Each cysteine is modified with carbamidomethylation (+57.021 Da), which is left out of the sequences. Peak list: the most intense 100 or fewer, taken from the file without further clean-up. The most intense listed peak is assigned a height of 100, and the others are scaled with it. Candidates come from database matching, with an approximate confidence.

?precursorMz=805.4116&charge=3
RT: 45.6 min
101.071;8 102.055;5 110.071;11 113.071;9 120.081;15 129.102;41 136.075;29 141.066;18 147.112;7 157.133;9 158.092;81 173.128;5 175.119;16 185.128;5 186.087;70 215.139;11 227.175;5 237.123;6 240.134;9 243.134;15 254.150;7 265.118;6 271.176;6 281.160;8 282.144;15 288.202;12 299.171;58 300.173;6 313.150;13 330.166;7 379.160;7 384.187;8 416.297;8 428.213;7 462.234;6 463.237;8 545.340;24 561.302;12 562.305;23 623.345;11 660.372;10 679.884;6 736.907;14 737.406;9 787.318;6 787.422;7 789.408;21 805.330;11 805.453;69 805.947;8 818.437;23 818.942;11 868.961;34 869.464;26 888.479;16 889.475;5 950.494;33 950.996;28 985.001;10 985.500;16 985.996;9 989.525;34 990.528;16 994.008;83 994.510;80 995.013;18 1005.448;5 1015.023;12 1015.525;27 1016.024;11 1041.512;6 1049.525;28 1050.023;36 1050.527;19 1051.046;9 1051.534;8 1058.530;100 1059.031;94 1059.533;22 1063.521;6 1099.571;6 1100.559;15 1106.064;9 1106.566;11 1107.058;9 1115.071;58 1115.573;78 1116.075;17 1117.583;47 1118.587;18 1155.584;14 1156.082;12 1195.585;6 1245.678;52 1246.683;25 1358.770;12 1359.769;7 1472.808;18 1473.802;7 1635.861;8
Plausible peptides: {"NALESYTYNIKQTVEDEKLR": 0.99}
Mods: none
Monoisotopic mass: 2413.2125 Da
Precursor error: +0.2 ppm
Matched intensity: 80%
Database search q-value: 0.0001
Organism: Homo sapiens
Precursor neutral mass: 2413.213 Da
Stretches of unproven order: N1-A2
Ion assignments:
- immonium Q, 101.071
- immonium E, 102.055
- immonium Y, 136.075
- int(AL-CO), 157.133
- a2, 158.092
- y1, 175.119
- int(AL), 185.128
- b2, 186.087
- int(LE-CO), 215.139
- int(YT-CO), 237.123
- int(LE), 243.134
- int(YT), 265.118
- a3, 271.176
- b3-H2O, 281.160
- b3-NH3, 282.144
- y2, 288.202
- b3, 299.171
- b3 isotope, 300.173
- int(LES), 330.166
- int(TYN), 379.160
- y3, 416.297
- b4, 428.213
- y4, 545.340
- y10^2, 623.345
- y5, 660.372
- y11^2, 679.884
- y12^2, 736.907
- y12^2 isotope, 737.406
- y6, 789.408
- y13^2, 818.437
- y13^2 isotope, 818.942
- y14^2, 868.961
- y14^2 isotope, 869.464
- y7, 888.479
- y7 isotope, 889.475
- y15^2, 950.494
- y15^2 isotope, 950.996
- y16-H2O^2, 985.001
- y16-NH3^2, 985.500
- y16-NH3^2 isotope, 985.996
- y8, 989.525
- y8 isotope, 990.528
- y16^2, 994.008
- y16^2 isotope, 994.510
- y16^2 2nd isotope, 995.013
- y17-H2O^2, 1049.525
- y17-H2O^2 isotope, 1050.023
- y17-H2O^2 2nd isotope, 1050.527
- y17^2, 1058.530
- y17^2 isotope, 1059.031
- y17^2 2nd isotope, 1059.533
- y9-H2O, 1099.571
- y9-NH3, 1100.559
- y18-H2O^2, 1106.064
- y18-H2O^2 isotope, 1106.566
- y18-H2O^2 2nd isotope, 1107.058
- y18^2, 1115.071
- y18^2 isotope, 1115.573
- y18^2 2nd isotope, 1116.075
- y9, 1117.583
- y9 isotope, 1118.587
- y10, 1245.678
- y10 isotope, 1246.683
- y11, 1358.770
- y11 isotope, 1359.769
- y12, 1472.808
- y12 isotope, 1473.802
- y13, 1635.861

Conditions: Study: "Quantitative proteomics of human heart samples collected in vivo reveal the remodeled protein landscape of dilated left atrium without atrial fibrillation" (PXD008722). The sample was prepared from Homo sapiens. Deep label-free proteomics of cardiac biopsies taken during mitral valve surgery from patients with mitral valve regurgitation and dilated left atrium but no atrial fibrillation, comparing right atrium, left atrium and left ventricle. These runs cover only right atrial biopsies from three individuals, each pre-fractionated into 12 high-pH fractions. Recorded for this sample: material: right atrium biopsy; clinical group: mitral valve regurgitation; fraction: 5. Peptides were produced with trypsin as the protease. The measurements used Q Exactive as the mass spectrometer and HCD for fragmentation.